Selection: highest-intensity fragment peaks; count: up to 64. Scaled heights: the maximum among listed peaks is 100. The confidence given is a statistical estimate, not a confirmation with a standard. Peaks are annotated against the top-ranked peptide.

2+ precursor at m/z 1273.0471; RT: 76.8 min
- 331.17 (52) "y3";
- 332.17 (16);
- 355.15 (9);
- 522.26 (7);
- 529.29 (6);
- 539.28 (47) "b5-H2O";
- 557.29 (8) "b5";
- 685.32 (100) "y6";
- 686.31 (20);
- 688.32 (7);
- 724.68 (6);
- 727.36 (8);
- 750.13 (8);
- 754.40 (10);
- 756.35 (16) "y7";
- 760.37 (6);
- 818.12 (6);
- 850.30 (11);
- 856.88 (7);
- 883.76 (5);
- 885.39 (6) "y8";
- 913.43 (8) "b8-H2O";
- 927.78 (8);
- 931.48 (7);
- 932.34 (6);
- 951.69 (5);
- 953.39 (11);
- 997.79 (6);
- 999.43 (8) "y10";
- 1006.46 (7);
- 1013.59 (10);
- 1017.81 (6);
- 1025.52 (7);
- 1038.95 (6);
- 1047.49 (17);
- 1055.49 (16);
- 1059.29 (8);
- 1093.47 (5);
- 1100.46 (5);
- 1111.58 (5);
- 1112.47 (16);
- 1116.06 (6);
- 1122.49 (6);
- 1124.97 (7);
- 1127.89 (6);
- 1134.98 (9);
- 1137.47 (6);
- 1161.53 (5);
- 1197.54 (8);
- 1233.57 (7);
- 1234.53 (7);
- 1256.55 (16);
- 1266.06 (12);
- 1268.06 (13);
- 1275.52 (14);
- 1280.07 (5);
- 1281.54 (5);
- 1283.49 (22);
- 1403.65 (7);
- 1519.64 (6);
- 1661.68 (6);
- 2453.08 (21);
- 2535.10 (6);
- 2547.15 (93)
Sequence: DNLTLW(+15.99)TADNAGEEGGEAPQEPQS [35%]

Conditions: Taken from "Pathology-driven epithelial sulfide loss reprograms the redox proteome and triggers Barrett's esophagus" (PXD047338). Organism(s): Homo sapiens. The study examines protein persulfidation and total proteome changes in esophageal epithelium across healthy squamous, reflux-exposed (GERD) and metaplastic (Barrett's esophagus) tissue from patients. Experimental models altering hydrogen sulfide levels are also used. The enzyme used for digestion was trypsin. MS used: timsTOF Pro 2.